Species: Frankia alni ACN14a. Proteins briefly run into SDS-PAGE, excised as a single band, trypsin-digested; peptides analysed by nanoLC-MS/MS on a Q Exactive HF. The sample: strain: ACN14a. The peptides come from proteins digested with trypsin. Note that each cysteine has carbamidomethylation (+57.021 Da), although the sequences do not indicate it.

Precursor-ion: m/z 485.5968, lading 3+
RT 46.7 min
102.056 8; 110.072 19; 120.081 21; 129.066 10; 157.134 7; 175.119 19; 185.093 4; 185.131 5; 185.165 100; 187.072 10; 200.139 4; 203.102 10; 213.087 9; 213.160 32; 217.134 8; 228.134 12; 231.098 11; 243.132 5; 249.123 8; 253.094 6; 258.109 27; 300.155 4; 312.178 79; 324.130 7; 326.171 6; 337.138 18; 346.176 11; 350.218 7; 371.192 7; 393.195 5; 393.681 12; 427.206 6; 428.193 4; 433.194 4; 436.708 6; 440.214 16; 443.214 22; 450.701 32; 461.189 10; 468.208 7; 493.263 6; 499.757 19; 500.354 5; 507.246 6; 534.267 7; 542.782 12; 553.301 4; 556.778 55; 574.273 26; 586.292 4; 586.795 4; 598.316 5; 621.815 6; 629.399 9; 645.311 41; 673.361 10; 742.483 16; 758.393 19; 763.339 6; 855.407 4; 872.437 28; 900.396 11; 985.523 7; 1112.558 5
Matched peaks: 175.119 (y(1)), 312.178 (y(2)), 427.206 (y(3)), 574.273 (y(4)), 645.311 (y(5)), 758.393 (y(6)), 872.437 (y(7)), 985.523 (y(8)), 493.263 (y(8) 2+), 586.292 (y(10) 2+), 621.815 (y(11) 2+), 213.160 (b(2)), 371.192 (y(6)-NH3 2+), 855.407 (y(7)-NH3), 185.165 (a(2)), 129.066 (int(AG)), 157.134 (int(LA-CO)), 185.131 (int(LA)), 187.072 (int(GE)), 200.139 (int(LN-CO)), 228.134 (int(LN)), 243.132 (int(EL)), 253.094 (int(DH)), 258.109 (int(AGE)), 300.155 (int(GEL)), 102.056 (immonium E), 110.072 (immonium H), 120.081 (immonium F), 586.795 (y(10) 2+ iso1)
Candidate: VLAGELNLAFDHR
Conf.: 99%
Also possible: -
Chemical formula: C65H103N19O19 | Theoretical neutral mass: 1453.7678 Da | Precursor error: +0.6 ppm | Matched intensity: 58% | Backbone bonds with an ion: 10 of 12 | Source protein: DNA hydrolase (FRAAL3912, Q0RIW0) | Location: 127-139 | Species: Frankia alni